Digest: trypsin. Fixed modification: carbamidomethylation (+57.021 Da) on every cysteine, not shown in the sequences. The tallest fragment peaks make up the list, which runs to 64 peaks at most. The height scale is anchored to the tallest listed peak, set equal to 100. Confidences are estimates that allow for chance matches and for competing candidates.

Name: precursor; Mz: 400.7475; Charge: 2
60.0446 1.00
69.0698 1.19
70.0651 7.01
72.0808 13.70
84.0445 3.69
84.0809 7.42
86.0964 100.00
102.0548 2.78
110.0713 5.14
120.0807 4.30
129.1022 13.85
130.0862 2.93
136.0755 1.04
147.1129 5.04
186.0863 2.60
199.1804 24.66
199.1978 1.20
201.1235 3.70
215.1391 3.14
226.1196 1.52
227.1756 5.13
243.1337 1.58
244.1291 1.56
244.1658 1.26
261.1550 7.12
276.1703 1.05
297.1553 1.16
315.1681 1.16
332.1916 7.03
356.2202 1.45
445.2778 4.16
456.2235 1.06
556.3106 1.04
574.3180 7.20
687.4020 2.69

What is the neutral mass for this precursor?
The neutral mass is 799.480 Da, from (m/z − 1.00728) × 2.

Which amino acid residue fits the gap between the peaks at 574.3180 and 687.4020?
The residue matching the gap of 113.0840 is leucine or isoleucine (L/I), residue mass 113.0841.

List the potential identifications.
LLEIANK (99%)

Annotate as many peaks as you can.
147.1129 [y1+], 261.1550 [y2+], 332.1916 [y3+], 445.2778 [y4+], 574.3180 [y5+], 687.4020 [y6+], 227.1756 [b2+], 356.2202 [b3+], 129.1022 [y1-H2O+], 130.0862 [y1-NH3+], 244.1291 [y2-NH3+], 315.1681 [y3-NH3+], 556.3106 [y5-H2O+], 199.1804 [a2+], 186.0863 [internal AN], 215.1391 [internal LE-CO], 243.1337 [internal LE], 84.0445 [Imm-E-H2O], 84.0809 [Imm-K-NH3], 86.0964 [Imm-L/I], 102.0548 [Imm-E]

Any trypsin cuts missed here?
None present.

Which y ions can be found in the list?
y1, y2, y3, y4, y5 and y6.

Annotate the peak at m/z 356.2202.
That peak, m/z 356.2202, is b3+: the first 3 residues (LLE), charge 1+.